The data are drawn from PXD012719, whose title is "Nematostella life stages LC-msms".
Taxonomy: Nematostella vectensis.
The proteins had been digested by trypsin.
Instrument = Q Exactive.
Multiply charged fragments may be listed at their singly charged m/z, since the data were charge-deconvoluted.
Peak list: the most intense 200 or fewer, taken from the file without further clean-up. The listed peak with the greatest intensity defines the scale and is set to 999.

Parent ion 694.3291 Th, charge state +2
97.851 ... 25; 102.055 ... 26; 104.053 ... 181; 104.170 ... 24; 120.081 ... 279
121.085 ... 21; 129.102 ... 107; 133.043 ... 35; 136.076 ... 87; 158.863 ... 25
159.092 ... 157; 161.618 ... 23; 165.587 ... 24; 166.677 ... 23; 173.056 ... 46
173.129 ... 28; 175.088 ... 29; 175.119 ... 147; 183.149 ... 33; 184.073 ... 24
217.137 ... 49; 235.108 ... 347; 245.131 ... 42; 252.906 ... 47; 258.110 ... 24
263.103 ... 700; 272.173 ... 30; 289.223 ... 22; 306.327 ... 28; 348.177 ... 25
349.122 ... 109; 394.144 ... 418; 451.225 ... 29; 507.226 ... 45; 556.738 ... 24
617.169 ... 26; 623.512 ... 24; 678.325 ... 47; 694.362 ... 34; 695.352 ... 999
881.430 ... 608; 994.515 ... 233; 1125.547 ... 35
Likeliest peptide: DFMLWPFFER (near certain)
Calculated monoisotopic mass: 1386.6431 Da
Error: +0.4 ppm
Cleavages seen: 6 of 9
Protein: Glutathione S-transferase omega (NEMVEDRAFT_v1g210927, A7SEA2)
Neutral mass: 1386.644 Da
Cleavage: one end was not made by the enzyme
Residues the ladder does not order: D1-F2, P6-F7, F8-E9
Fragment matches: y1 (175.12), y3 (451.23), y5 2+ (348.18), y6 (881.43), y7 (994.52), y8 (1125.55), b2 (263.10), b3 (394.14), b4 (507.23), y5-NH3 (678.33), a2 (235.11), internal ML-CO (217.14), internal ML (245.13), immonium E (102.06), immonium M (104.05), immonium F (120.08), immonium W (159.09), immonium F 13C (121.09)